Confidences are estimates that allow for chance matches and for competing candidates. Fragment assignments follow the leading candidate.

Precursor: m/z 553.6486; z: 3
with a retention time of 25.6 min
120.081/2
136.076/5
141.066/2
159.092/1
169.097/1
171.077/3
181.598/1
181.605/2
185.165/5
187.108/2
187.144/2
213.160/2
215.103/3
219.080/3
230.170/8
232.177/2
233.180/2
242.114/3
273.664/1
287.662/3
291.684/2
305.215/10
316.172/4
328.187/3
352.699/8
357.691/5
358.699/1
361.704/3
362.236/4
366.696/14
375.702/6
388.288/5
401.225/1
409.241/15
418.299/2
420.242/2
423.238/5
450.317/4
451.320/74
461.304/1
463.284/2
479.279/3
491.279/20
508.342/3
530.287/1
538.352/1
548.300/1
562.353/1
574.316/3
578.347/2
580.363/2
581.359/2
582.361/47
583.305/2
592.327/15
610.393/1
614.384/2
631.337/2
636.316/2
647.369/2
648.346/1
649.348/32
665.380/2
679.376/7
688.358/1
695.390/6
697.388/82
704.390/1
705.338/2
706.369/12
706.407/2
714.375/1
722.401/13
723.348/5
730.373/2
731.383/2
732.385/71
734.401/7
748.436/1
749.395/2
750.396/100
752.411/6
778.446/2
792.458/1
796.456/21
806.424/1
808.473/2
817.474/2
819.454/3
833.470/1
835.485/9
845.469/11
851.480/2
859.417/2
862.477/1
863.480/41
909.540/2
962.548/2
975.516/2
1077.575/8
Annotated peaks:
185.165  int LV-CO
187.108  int VD-CO
213.160  int LV
215.103  int VD
291.684  y(2)²⁺
305.215  cleaved tag
328.187  int LVD
362.236  b(1)
451.320  y(1)
463.284  a(2)
491.279  b(2)
574.316  b(3)-H2O
582.361  y(2)
592.327  b(3)
631.337  b(4)-H2O
649.348  b(4)
679.376  y(3)-H2O
697.388  y(3)
722.401  a(5)
732.385  b(5)-H2O
750.396  b(5)
778.446  y(4)-H2O
796.456  y(4)
835.485  a(6)
845.469  b(6)-H2O
863.480  b(6)
909.540  y(5)
962.548  b(7)
1077.575  b(8)
Candidate: (tmtpro)-GETGTLVDMK(tmtpro)
ID confidence: 99%
Also possible: none
Molecular formula: C59[13C]14H125N13[15N]4O23S
Calculated monoisotopic mass: 1657.9206 Da
Precursor mass error: +2.0 ppm
Matched intensity: 73%
Bond coverage: 9 of 9
Protein's organism: Mus musculus
Observed mass: 1657.924 Da

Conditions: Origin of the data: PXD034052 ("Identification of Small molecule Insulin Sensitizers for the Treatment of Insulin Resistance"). The biological material was derived from Mus musculus. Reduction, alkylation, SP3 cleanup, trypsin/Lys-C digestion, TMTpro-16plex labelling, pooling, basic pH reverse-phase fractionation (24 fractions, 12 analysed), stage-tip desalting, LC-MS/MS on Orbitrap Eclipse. Sample details: multiplex: pooled TMTpro-16plex channels of mixed experimental conditions. The peptides result from digestion with trypsin. The instrument in this experiment was Orbitrap Eclipse; ions were fragmented by HCD.